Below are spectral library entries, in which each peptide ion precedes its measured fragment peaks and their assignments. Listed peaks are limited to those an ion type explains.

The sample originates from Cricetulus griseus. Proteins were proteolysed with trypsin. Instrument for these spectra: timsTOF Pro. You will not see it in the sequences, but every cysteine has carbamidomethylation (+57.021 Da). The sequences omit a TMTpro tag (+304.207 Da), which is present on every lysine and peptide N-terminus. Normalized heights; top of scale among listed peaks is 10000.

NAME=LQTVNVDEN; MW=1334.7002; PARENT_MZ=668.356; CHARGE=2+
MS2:
418.298 = 3535 (b1)
546.356 = 5723 (b2)
619.406 = 851 (a3)
629.390 = 5630 (b3-H2O)
647.403 = 10000 (b3)
718.474 = 1017 (a4)
728.455 = 2556 (b4-H2O)
746.467 = 6860 (b4)
832.520 = 1096 (a5)
860.512 = 8643 (b5)
959.587 = 1187 (b6)
1074.607 = 1171 (b7)
Conf.: 99%